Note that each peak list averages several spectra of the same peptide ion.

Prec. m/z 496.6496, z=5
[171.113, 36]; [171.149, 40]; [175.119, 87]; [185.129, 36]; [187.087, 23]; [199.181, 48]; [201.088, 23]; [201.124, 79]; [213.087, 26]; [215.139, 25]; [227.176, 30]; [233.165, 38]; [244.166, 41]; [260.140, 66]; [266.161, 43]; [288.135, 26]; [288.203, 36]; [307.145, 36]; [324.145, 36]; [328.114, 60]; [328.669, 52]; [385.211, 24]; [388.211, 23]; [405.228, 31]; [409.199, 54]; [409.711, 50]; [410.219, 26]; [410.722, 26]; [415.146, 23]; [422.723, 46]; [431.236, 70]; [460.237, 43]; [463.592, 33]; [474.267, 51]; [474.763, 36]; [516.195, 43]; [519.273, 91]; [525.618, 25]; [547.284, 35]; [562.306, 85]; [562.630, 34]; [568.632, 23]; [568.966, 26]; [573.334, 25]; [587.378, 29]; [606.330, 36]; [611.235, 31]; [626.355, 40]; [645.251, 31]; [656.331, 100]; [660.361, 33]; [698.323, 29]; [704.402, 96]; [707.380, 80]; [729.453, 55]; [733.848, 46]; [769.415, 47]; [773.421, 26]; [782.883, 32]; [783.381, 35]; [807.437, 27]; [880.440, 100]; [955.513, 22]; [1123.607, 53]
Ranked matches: {"TPDDSFLEWHKPASVLHNMVR": "99%"}
PTMs: none
Chemical formula: C111H167N31O32S
Explained intensity: 37%
Bond coverage: 13 of 20
Assigned peaks: y5 at 656.331 | y4 at 519.273 | y1 at 175.119 | y10²⁺ at 562.306 | y4²⁺ at 260.140 | internal-PDD at 328.114 | y10 at 1123.607 | y5²⁺ at 328.669 | y6 at 769.415 | b5 at 516.195 | y11²⁺ at 626.355 | a2 at 171.113 | y15³⁺ at 606.330 | y12³⁺ at 463.592 | b6-H2O at 645.251 | y3 at 405.228 | y14³⁺ M+1 at 568.966 | y13³⁺ at 525.618 | y6²⁺ at 385.211 | internal-PDDS at 415.146 | y14³⁺ at 568.632 | y8 at 955.513

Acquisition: The specimen is from Escherichia coli. Ion dissociation was performed by HCD.